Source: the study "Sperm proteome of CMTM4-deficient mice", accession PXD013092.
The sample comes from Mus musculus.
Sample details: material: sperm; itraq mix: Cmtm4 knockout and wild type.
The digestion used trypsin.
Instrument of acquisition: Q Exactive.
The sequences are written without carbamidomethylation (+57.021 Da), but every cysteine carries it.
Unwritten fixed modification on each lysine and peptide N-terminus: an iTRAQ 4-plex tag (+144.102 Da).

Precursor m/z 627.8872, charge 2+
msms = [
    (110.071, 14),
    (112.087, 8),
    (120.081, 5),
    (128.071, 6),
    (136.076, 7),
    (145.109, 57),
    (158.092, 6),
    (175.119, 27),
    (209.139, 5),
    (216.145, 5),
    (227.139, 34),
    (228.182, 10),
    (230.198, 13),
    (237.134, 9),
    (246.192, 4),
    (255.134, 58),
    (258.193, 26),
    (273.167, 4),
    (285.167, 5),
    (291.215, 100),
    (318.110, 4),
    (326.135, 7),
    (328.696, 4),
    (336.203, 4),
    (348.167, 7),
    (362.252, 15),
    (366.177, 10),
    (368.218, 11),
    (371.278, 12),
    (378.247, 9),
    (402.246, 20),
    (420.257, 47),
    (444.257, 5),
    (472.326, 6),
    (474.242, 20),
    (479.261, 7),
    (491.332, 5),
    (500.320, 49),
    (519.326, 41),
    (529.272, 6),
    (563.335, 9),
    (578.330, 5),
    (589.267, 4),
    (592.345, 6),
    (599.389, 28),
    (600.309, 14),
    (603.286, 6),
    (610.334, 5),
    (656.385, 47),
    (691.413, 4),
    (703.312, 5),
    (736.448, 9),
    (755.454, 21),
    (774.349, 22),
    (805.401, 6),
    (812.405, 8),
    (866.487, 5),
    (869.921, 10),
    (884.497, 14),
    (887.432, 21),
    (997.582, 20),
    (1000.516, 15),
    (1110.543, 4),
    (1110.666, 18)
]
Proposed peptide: IIEVHVEK (99%)
Mods: only the fixed ones | Molecular formula: C52[13C]6H99N13[15N]2O15 | Monoisotopic mass: 1253.7587 Da | Intensity explained: 58% | Backbone bonds with an ion: 7 of 7 | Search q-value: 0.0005 | From protein: DnaJ homolog subfamily A member 4 (Dnaja4, Q9JMC3) | Protein's organism: Mus musculus | Order not fixed by the main ion series: none
Assigned peaks: 110.071 is imm. H; 145.109 is intact tag; 209.139 is internal VH-CO; 230.198 is a1; 237.134 is internal VH; 258.193 is b1; 291.215 is y1; 328.696 is y4^2+; 336.203 is internal VHV; 348.167 is internal EVH-H2O; 366.177 is internal EVH; 371.278 is b2; 402.246 is y2-H2O; 420.257 is y2; 472.326 is a3; 479.261 is internal IEVH; 500.320 is b3; 519.326 is y3; 599.389 is b4; 656.385 is y4; 736.448 is b5; 755.454 is y5; 866.487 is y6-H2O; 884.497 is y6; 997.582 is y7